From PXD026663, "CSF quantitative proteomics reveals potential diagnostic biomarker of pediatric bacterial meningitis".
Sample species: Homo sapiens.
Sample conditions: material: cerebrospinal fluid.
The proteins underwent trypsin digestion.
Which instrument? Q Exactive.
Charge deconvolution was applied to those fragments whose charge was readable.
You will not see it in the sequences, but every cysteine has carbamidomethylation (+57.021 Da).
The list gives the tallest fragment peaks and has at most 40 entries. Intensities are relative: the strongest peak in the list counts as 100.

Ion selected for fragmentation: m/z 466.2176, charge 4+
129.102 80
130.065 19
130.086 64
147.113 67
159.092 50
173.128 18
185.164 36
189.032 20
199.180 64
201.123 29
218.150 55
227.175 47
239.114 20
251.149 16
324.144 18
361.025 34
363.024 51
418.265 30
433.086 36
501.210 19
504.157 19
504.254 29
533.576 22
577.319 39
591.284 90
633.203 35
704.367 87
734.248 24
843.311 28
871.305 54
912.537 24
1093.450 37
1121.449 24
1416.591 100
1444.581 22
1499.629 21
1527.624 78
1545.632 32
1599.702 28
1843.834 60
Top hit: M(ox)D(-h2o)VCETHLHWHTVAK
How sure: 65%
Lower-ranked matches: M(ox)DVCET(-h2o)HLHWHTVAK - 10%; M(ox)DVCE(-h2o)THLHWHTVAK - 10%
Too few site-determining ions to place the modification firmly.
Measured neutral mass: 1860.841 Da
Ion assignments under the best match: a11 at 1416.591; y1-H2O at 129.102; b12-H2O at 1527.624; y1 at 147.113; y1-NH3 at 130.086; y2 at 218.150; b7 at 871.305; immonium W at 159.092; a9 at 1093.450; b5 at 633.203; b12 at 1545.632; y4 at 418.265; y2-NH3 at 201.123; a7 at 843.311; b9 at 1121.449; b6 at 734.248; b11 at 1444.581; b4 at 504.157